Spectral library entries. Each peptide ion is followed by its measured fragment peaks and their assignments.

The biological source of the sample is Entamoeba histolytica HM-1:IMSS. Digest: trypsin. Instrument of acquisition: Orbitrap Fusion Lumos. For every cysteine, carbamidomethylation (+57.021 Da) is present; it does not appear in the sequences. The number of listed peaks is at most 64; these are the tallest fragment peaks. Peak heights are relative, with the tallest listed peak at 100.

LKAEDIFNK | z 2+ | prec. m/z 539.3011
120.081 12 immonium F
129.102 100 y1-H2O
130.086 5 y1-NH3
136.076 7
147.113 9 y1
155.118 2
157.097 1
173.128 8
175.119 5
183.113 2
185.140 4
197.164 1
199.180 16
200.139 5
201.124 4
215.139 2
225.160 2 b2-NH3
226.119 5
227.175 6
228.134 5
242.187 6 b2
244.130 2 y2-NH3
244.213 25
261.156 9 y2
262.119 2
300.203 3
310.212 2
313.223 2 b3
316.114 8 internal AED
328.222 2
383.227 2
391.196 2 y3-NH3
401.203 4
408.224 10 y3
429.198 4 internal AEDI
473.258 2
474.246 4 y8-NH3(2+)
482.759 13 y8(2+)
518.268 3
521.309 6 y4
557.292 3 b5
559.357 2
576.265 2
636.335 5 y5
649.309 8
650.311 12
658.424 2
670.376 2 b6
682.353 2
704.361 2
748.377 4
749.379 6
765.376 7 y6
786.482 3
797.389 1
819.387 3 y7-NH3
829.422 2
836.413 40 y7
849.423 8
850.426 23
860.410 2
887.531 2
963.509 3
964.509 5 y8
Match confidence: very strong, 99%

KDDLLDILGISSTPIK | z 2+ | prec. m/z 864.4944
183.113 9
183.149 7
198.087 6
200.140 7
201.123 100
225.098 7
226.082 12
226.119 8 b2-H2O
228.134 11
229.118 37
242.150 11
243.109 28
244.130 17 b2
244.214 12
246.145 11
262.140 50
294.144 8
306.109 7
339.166 17
356.193 15
357.175 23
357.250 36 y3
359.158 11 b3
361.208 15
448.240 63
453.176 11
454.192 13
471.220 23
557.327 8
561.324 13
562.328 14
567.266 7
584.301 13
585.316 20
632.363 12 y6
695.330 6
700.352 15 b6
708.392 9
709.395 10
740.868 13
802.467 30 y8
813.437 14 b7
915.550 24 y9
926.535 9
927.460 10
983.544 8 b9
1013.492 15
1014.495 37
1015.499 41
1028.633 16 y10
1096.625 7 b10
1124.534 11
1125.533 24
1141.549 11
1142.553 27
1143.560 31
1143.676 18 y11
1255.642 15
1256.643 17
1256.769 9
1353.665 11
1369.665 16
1370.678 35
1599.889 11 y15
Match confidence: very strong, 99%